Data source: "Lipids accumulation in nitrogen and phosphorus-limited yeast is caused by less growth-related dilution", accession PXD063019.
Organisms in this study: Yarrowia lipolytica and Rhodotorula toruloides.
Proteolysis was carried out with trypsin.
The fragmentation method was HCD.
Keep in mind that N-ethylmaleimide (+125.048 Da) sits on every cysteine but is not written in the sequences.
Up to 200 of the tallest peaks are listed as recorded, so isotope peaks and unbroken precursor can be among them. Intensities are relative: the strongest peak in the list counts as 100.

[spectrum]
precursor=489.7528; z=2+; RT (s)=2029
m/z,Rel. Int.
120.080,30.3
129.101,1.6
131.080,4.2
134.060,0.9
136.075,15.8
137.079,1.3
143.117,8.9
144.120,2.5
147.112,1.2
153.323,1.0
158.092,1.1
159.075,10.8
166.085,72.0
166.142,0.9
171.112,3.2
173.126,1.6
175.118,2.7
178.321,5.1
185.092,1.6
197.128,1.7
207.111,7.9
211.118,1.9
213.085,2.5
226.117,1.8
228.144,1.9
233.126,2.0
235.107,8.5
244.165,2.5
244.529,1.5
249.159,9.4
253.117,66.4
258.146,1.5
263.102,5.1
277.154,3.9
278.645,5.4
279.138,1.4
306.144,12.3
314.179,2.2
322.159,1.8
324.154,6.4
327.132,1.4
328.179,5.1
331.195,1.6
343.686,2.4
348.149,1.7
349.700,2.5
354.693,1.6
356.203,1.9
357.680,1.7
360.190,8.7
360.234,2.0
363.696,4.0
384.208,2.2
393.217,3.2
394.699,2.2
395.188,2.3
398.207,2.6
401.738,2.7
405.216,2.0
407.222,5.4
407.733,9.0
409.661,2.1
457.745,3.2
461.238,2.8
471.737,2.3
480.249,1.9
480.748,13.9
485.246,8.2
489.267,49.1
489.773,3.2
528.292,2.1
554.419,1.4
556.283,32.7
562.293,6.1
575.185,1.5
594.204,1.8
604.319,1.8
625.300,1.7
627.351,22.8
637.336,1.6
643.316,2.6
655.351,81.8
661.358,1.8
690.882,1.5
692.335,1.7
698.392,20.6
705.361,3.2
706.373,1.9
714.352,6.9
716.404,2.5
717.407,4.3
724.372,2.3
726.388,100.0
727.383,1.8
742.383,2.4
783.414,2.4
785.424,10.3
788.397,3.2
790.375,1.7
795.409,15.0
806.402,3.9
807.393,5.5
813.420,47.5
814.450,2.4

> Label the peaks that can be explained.
166.085 y1 | 253.117 y2 | 324.154 y3 | 228.144 b2 | 356.203 b3 | 485.246 b4 | 556.283 b5 | 278.645 b5^2 | 655.351 b6 | 328.179 b6^2 | 726.388 b7 | 363.696 b7^2 | 813.420 b8 | 235.107 y2-H2O | 306.144 y3-H2O | 405.216 y4-H2O | 211.118 b2-NH3 | 637.336 b6-H2O | 354.693 b7-H2O^2 | 795.409 b8-H2O | 398.207 b8-H2O^2 | 698.392 a7 | 785.424 a8 | 480.748 prec-H2O^2 | 131.080 int AS-CO | 143.117 int AV-CO | 159.075 int AS | 171.112 int AV | 258.146 int VAS | 120.080 imm(F) | 144.120 int AV-CO isotope

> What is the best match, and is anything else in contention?
ARQEAVASF (0.99)

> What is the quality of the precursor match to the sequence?
theoretical_mz=489.7538; error=-2.0 ppm.

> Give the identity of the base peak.
m/z 726.388 is assigned as b7, that is, the first 7 residues (ARQEAVA), charge 1+.

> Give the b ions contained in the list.
b2, b3, b4, b5, b6, b7 and b8.